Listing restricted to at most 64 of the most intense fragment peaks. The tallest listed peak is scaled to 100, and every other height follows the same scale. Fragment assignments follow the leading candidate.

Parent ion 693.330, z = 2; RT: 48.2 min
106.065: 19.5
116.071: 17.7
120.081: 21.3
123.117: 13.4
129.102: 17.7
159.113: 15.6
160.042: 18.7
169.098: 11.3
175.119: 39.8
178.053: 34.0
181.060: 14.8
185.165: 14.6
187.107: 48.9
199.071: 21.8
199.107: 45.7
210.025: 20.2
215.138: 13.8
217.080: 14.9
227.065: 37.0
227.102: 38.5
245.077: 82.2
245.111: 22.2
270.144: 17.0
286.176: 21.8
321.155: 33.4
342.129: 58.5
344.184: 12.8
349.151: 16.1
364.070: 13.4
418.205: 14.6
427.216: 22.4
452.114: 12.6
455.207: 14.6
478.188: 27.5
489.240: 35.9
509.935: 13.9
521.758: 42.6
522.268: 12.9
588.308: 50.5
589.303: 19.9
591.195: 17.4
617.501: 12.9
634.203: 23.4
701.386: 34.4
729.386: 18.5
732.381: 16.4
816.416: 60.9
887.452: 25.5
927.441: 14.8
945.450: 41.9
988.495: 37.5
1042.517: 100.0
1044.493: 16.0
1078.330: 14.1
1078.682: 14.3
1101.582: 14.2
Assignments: 175.119 = y1; 217.080 = a2; 227.065 = b2-H2O; 245.077 = b2; 342.129 = int. PED; 418.205 = y3; 489.240 = y4; 521.758 = y9++; 588.308 = y5; 701.386 = y6; 816.416 = y7; 927.441 = y8-H2O; 945.450 = y8; 1042.517 = y9
Assignment: EDVPEDIVANER
Certainty: 99%
Elemental formula: C57H92N16O24; Monoisotopic mass: 1384.6470 Da; Matched intensity: 42%; Cleavages seen: 9 of 11; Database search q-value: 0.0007

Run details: The specimen is from Mycolicibacterium smegmatis MC2 155. Conditions of this sample: strain: MC2155; treatment: anti-FLAG co-immunoprecipitation. The digesting enzyme was trypsin. Which instrument? Q Exactive.